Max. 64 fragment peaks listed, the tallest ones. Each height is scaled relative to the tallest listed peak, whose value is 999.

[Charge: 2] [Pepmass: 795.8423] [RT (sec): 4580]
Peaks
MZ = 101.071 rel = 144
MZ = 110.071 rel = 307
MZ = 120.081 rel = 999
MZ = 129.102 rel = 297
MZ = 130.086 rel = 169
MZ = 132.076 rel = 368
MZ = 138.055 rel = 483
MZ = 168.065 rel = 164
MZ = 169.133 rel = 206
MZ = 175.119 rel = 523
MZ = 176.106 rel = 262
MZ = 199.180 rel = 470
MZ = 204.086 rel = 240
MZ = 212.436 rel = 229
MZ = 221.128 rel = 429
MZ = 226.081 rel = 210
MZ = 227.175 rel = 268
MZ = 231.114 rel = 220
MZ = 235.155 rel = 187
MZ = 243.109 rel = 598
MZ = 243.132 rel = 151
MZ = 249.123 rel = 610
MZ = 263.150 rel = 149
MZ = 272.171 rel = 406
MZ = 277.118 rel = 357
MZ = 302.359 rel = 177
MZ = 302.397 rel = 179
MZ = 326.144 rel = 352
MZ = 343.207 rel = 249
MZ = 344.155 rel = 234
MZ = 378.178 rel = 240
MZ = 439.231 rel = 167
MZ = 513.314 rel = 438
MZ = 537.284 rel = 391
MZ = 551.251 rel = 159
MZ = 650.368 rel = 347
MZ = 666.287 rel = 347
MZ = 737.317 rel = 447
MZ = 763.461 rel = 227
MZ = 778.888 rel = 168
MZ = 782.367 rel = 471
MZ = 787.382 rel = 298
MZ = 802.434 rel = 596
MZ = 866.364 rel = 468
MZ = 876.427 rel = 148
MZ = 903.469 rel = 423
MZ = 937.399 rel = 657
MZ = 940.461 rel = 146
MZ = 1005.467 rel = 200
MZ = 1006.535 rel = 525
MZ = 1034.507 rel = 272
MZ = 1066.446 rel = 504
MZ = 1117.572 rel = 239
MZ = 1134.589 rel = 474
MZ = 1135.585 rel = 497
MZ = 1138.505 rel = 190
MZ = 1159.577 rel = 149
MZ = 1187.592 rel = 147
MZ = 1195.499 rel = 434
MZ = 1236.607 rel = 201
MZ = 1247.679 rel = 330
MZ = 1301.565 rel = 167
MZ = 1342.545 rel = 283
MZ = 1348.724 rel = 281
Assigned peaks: 175.12 = y1 +R, 666.29 = y5, 737.32 = y6 +A, 866.36 = y7 +E, 937.40 = y8 +A, 1066.45 = y9 +E, 1195.50 = y10 +E, 1342.55 = y11 +F, 249.12 = b2 +FT, 231.11 = b2-H2O, 378.18 = b3-H2O, 221.13 = a2, 120.08 = imm. F
Possible identities: {"FTFEEAEAEC(+71.04)TSR": "70%"}

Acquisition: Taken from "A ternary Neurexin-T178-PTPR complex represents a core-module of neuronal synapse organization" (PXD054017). Species in the dataset: Mus musculus and Rattus norvegicus. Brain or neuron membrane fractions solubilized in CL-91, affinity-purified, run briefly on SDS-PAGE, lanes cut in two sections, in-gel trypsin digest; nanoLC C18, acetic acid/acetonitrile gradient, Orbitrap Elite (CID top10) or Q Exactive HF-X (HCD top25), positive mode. Sample conditions: material: brain membrane fraction; treatment: none (input membranes); method: Q Exactive HF-X, HCD top25. Enzyme: trypsin. Peptide fragmentation: HCD.